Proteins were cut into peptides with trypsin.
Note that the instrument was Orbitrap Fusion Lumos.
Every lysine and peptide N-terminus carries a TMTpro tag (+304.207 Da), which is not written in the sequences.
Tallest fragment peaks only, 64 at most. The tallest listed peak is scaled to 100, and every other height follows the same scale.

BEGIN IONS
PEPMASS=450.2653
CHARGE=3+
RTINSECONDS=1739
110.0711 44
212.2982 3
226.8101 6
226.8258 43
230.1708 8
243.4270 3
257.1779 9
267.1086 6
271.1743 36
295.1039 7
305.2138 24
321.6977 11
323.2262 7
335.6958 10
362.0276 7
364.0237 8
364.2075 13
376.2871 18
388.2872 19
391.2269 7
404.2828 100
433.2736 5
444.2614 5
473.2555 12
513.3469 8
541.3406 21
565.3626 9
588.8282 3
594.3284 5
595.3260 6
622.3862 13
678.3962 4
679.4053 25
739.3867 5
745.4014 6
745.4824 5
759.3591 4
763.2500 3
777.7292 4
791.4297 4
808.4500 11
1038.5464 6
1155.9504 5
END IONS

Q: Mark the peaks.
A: b1 (404.28), H immonium (110.07), b2^2 (271.17), y4 (679.41), cleaved tag (305.21), b2 (541.34), a1 (376.29), b4^2 (364.21), y3 (622.39), y6^2 (473.26), y5 (808.45), b3^2 (335.70), y2 (565.36), a2 (513.35), internal-HQ[Deamidated] (267.11), precursor-H2O^3 (444.26)

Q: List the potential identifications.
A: VHQ[Deamidated]GGNK - 0.98